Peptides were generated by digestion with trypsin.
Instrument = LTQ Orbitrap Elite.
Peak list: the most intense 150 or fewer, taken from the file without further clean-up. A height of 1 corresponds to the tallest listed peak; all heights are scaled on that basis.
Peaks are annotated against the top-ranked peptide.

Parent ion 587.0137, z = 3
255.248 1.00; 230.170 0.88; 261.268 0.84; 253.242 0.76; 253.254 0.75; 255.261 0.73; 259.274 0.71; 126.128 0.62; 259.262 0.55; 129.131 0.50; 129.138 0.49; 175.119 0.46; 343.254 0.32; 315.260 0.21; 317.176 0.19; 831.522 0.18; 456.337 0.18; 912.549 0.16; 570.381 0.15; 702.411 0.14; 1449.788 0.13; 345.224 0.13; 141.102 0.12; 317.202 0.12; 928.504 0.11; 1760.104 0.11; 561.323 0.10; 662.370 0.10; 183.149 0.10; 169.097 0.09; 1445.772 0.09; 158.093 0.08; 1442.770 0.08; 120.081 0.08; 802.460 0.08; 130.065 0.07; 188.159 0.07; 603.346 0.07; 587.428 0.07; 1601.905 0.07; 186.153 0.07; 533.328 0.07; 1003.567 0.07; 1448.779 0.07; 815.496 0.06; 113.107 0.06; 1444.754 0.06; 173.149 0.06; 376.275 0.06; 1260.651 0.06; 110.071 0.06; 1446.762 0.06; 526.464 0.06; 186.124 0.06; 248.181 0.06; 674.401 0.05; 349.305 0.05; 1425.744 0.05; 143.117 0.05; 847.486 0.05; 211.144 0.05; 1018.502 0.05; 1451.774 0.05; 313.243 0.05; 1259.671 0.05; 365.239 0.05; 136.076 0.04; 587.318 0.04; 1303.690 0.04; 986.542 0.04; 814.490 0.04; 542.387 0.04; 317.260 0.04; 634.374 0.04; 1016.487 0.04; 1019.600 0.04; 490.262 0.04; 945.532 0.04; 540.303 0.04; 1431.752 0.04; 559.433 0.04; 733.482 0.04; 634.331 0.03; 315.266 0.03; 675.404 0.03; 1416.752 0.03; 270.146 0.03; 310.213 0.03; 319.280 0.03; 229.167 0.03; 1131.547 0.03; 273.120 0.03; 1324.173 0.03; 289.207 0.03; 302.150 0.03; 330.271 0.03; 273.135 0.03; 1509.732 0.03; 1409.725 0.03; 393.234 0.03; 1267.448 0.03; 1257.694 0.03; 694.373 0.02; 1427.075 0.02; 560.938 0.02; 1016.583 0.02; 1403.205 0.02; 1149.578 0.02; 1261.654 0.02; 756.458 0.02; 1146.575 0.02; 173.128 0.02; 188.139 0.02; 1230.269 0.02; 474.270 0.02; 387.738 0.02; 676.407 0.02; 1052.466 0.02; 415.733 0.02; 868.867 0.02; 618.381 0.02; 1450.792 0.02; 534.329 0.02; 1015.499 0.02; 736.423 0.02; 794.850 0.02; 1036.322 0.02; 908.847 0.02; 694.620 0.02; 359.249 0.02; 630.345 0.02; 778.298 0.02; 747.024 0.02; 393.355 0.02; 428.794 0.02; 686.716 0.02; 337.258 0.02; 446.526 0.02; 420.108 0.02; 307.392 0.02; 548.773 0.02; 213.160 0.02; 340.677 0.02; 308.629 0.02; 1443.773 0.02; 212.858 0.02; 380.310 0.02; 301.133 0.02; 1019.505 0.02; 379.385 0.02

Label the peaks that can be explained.
175.12 -> y1 +R | 345.22 -> y3 +GL | 474.27 -> y4 +E | 831.52 -> y5 +K(tmt) | 1003.57 -> y7 +GD | 1303.69 -> y9 +NW | 343.25 -> b1 +(tmt)-L | 456.34 -> b2 +I | 570.38 -> b3 +N | 756.46 -> b4 +W | 928.50 -> b6 +GD | 736.42 -> b9^2 +K(tmt)EG | 158.09 -> y1-NH3 | 814.49 -> y5-NH3 | 986.54 -> y7-NH3 | 634.37 -> b7-H2O^2 | 315.26 -> a1 | 542.39 -> a3 | 230.17 -> cleaved tag | 126.13 -> tag reporter | 129.13 -> tag reporter | 129.14 -> tag reporter

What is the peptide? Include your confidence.
(tmt)-LINWGDK(tmt)EGLR [99%]

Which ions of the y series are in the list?
y1, y3, y4, y5, y7 and y9.

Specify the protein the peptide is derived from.
Cytochrome b-c1 complex subunit 8 (MGAL_10B082329, A0A8B6EZJ9), residues 60 to 70.